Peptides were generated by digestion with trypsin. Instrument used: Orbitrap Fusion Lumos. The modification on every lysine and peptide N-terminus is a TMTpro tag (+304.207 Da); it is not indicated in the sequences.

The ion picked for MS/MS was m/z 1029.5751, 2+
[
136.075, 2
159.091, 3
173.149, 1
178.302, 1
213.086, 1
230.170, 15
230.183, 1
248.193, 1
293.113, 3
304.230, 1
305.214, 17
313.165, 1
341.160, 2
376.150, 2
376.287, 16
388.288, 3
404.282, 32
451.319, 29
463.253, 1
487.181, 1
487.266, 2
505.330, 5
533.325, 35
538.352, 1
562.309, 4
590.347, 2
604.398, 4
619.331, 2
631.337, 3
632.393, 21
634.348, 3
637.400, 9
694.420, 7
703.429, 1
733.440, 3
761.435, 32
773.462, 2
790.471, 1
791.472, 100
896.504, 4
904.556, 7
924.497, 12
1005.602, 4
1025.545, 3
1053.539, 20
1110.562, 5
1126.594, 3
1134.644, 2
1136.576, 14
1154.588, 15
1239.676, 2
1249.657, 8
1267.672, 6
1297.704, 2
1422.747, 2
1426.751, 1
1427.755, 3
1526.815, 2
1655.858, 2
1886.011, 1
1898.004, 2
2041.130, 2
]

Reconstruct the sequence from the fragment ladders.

The uncharged mass of the precursor at m/z 1029.5751 (2+) is 2057.136 Da.

The y ladder begins at 19.018 (water plus a proton) and is read from the C-terminus:
y1 451.319: +432.301 = K(+304.21)
y2 637.400: +186.081 = W
y3 694.420: +57.020 = G
y4 791.472: +97.052 = P
y5 904.556: +113.084 = L/I
y6 1005.602: +101.046 = T
y7 1134.644: +129.042 = E
y8 1297.704: +163.060 = Y
y9 1426.751: +129.047 = E
From the final y ion to the whole peptide (MH+): 631.39 = a gap of unknown composition

The b ladder begins at 1.007 (a proton) and is read from the N-terminus:
b1 404.282: +403.275 = V with the terminal +304.21
b2 533.325: +129.043 = E
b3 632.393: +99.068 = V
b4 761.435: +129.042 = E
b5 924.497: +163.062 = Y
b6 1053.539: +129.042 = E
b7 1154.588: +101.049 = T
b8 1267.672: +113.084 = L/I

VEVEYETLPGWK matches; calculated mass 2057.133 Da. Note that the steps do not separate L from I.

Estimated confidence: high, 99%
Identified fragments: 451.319 = y1 +K | 637.400 = y2 +W | 694.420 = y3 +G | 791.472 = y4 +P | 904.556 = y5 +L | 1005.602 = y6 +T | 1134.644 = y7 +E | 1297.704 = y8 +Y | 1426.751 = y9 +E | 404.282 = b1 +V | 533.325 = b2 +E | 632.393 = b3 +V | 761.435 = b4 +E | 924.497 = b5 +Y | 1053.539 = b6 +E | 1154.588 = b7 +T | 1267.672 = b8 +L | 773.462 = y4-H2O | 1136.576 = b7-H2O | 1249.657 = b8-H2O | 376.287 = a1 | 505.330 = a2 | 604.398 = a3 | 733.440 = a4 | 896.504 = a5 | 1025.545 = a6 | 1126.594 = a7 | 1239.676 = a8 | 293.113 = internal EY | 341.160 = internal PGW | 136.075 = immonium Y | 159.091 = immonium W | 305.214 = cleaved tag